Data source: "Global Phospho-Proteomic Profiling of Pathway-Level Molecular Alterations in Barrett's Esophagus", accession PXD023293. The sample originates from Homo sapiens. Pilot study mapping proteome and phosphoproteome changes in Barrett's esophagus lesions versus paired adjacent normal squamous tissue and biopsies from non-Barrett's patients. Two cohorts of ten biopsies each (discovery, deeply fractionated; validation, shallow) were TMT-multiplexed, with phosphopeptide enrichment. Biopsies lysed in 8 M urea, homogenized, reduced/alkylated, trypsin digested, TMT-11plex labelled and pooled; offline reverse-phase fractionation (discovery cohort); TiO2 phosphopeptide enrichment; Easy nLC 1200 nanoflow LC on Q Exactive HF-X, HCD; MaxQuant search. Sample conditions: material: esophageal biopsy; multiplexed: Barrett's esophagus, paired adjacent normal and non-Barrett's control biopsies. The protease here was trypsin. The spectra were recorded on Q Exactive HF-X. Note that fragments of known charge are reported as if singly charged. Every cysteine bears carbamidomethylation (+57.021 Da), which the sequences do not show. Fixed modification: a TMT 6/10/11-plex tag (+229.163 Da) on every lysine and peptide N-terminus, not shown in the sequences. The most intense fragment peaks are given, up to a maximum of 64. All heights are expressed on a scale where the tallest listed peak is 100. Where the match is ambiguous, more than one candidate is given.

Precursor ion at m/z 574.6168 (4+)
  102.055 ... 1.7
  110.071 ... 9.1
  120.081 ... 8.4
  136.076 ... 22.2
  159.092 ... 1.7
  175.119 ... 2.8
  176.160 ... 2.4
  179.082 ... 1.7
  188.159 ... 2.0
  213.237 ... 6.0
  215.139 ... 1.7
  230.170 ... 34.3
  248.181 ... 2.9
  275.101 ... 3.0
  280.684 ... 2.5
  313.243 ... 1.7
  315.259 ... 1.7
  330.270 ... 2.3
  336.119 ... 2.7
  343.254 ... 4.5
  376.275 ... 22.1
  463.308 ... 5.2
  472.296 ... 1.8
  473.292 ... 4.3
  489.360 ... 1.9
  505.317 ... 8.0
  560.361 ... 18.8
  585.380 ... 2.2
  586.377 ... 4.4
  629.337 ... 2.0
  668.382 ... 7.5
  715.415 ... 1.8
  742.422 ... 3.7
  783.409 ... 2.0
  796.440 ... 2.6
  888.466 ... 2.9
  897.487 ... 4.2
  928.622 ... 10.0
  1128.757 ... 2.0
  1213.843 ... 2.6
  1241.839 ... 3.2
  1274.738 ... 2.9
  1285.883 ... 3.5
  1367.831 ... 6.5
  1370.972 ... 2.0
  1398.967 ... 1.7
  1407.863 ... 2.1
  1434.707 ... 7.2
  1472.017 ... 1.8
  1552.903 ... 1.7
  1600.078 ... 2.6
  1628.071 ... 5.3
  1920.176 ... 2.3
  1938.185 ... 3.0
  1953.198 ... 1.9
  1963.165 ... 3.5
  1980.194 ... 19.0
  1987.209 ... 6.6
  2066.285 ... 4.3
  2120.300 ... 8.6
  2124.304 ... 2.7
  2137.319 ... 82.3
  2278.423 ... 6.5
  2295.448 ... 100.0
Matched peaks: 376.275: y1, 505.317: y2, 668.382: y3, 796.440: y4, 897.487: y5, 1367.831: y7, 1953.198: y10, 343.254: b1, 928.622: b4, 1285.883: b5, 1398.967: b6, 1628.071: b8, 1920.176: b10, 315.259: a1, 1370.972: a6, 1600.078: a8, 2295.448: p, 586.377: int LKD, 102.055: immonium E, 136.076: immonium Y, 230.170: tag ion
Top candidate: LLKDKITQYEK
Estimated probability: 0.99
PTMs: only the fixed ones | Elemental formula: C95[13C]16H187N19[15N]4O27 | Calculated monoisotopic mass: 2294.4385 Da | From protein: Eukaryotic translation initiation factor 3 subunit J (EIF3J, O75822) | Protein's organism: Homo sapiens